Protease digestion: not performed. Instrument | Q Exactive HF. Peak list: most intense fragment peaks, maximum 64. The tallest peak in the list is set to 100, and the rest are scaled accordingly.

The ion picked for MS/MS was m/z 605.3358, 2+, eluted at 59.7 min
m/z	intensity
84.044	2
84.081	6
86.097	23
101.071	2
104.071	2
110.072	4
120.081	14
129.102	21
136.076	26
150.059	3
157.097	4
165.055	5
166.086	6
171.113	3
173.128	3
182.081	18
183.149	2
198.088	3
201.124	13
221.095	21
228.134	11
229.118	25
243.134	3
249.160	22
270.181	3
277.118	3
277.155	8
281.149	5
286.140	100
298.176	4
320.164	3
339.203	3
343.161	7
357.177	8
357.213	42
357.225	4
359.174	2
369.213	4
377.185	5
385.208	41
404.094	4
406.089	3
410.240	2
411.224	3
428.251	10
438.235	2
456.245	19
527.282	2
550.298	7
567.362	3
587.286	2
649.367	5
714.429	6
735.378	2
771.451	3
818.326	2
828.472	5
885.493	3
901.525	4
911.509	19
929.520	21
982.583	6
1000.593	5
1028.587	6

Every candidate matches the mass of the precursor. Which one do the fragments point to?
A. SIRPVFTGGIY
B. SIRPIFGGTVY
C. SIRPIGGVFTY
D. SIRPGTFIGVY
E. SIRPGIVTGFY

Answer: B
Matched b and y ions stand at 4 for A, 10 for B, 5 for C, 6 for D and 4 for E.

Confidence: confident, 99%
Annotated peaks: 182.081 y(1), 281.149 y(2), 201.124 b(2), 357.225 b(3), 567.362 b(5), 714.429 b(6), 771.451 b(7), 828.472 b(8), 929.520 b(9), 1028.587 b(10), 911.509 b(9)-H2O, 173.128 a(2), 901.525 a(9), 1000.593 a(10), 86.097 imm. L/I, 120.081 imm. F, 136.076 imm. Y